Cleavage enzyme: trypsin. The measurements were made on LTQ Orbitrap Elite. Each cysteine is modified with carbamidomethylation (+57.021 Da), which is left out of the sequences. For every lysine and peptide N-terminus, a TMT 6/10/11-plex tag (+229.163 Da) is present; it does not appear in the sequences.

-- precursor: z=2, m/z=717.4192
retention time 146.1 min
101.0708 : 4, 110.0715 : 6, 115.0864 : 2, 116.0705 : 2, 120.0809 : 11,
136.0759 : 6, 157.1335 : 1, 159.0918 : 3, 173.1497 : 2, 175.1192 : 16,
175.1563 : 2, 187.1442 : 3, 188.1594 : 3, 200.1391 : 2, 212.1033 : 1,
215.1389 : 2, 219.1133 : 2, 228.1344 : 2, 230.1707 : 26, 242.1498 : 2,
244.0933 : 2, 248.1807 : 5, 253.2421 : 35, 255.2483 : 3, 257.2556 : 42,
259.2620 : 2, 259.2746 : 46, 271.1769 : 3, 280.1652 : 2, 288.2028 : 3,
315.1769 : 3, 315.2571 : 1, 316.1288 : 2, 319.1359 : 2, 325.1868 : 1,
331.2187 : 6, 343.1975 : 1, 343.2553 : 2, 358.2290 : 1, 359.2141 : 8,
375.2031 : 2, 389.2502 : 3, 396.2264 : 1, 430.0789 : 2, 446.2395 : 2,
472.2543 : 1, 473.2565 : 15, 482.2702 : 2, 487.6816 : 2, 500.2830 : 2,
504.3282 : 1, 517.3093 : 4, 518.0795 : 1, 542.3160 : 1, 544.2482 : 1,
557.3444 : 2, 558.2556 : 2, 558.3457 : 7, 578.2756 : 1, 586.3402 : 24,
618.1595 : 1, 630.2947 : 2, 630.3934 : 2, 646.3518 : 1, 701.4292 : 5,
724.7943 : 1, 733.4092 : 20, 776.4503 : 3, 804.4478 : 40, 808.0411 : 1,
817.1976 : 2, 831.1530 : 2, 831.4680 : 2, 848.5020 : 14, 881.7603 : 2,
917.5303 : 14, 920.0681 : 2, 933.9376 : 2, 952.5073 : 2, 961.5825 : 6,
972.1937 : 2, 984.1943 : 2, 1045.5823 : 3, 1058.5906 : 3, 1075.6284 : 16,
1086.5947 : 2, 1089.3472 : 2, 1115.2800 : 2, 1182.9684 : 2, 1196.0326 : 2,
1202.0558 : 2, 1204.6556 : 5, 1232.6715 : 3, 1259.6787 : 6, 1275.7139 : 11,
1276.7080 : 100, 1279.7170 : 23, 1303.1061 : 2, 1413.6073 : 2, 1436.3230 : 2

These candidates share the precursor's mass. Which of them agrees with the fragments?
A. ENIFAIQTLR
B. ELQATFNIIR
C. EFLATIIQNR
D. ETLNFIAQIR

Answer A: ENIFAIQTLR.

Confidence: 0.99
What each peak is:
  804.45 b5+
  230.17 cleaved tag
  586.34 b3+
  733.41 b4+
  1075.63 y9+
  175.12 y1+
  473.26 b2+
  917.53 b6+
  848.50 y7+
  120.08 immonium F
  359.21 b1+
  558.35 a3+
  331.22 a1+
  961.58 y8+
  701.43 y6+
  101.07 immonium Q
  517.31 y4+
  776.45 a5+
  1045.58 b7+
  288.20 y2+
  389.25 y3+
  1058.59 y9-NH3+
  271.18 y2-NH3+
  446.24 internal-NIFA
  500.28 y4-NH3+
  630.39 y5+
  375.20 internal-NIF
  831.47 y7-NH3+
  343.20 internal-IQT
  325.19 internal-IQT-H2O